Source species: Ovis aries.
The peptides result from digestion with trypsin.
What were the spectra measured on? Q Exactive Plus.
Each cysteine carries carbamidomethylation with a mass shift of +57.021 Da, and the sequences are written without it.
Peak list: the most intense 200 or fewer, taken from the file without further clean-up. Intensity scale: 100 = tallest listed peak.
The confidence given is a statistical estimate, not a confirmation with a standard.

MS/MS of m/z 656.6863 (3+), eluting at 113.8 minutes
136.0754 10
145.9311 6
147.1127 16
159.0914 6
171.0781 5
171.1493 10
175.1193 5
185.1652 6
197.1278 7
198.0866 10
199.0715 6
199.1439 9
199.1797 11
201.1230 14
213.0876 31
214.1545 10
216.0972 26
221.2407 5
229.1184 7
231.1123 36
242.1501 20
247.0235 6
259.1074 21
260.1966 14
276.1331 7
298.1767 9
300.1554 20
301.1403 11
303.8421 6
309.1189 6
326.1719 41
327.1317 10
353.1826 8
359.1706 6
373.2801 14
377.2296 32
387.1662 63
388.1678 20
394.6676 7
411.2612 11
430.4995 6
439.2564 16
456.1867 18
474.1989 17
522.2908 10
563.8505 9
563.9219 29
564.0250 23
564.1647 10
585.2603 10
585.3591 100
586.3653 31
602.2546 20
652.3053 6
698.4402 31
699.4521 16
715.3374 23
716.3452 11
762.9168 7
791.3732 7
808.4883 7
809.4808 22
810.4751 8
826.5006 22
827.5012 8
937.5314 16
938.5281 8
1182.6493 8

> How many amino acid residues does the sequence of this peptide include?
A total of 17 residues.

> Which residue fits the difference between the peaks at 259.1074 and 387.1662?
The gap is 128.0588, which matches glutamine (Q), residue mass 128.0586.

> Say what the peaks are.
585.36 -> y5, 387.17 -> b3, 326.17 -> internal-LPD, 231.11 -> a2, 213.09 -> internal-PD, 698.44 -> y6, 586.37 -> y5 iso1, 216.10 -> internal-QS, 715.34 -> b6, 826.50 -> y7, 809.48 -> y7-NH3, 259.11 -> b2, 602.25 -> b5, 388.17 -> b3 iso1, 300.16 -> internal-LAD, 242.15 -> internal-QL, 456.19 -> b4-H2O, 474.20 -> b4, 439.26 -> internal-LPDI, 147.11 -> y1, 937.53 -> y8-NH3, 201.12 -> internal-DL-CO, 373.28 -> y3, 260.20 -> y2, 716.35 -> b6 iso1, 198.09 -> internal-QS-H2O, 214.15 -> internal-QL-CO, 938.53 -> y8-NH3 iso1, 827.50 -> y7 iso1, 276.13 -> internal-FQ, 808.49 -> y7-H2O, 229.12 -> internal-DL, 359.17 -> a3

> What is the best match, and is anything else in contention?
[Gln->pyro-Glu]-QFQSQLADLQQLPDILK
Confidence: 0.99

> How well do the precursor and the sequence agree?
The theoretical m/z is 656.6861, which gives an error of +0.3 ppm.

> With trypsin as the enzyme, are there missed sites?
No, none.

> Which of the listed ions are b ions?
b2, b3, b4, b5 and b6.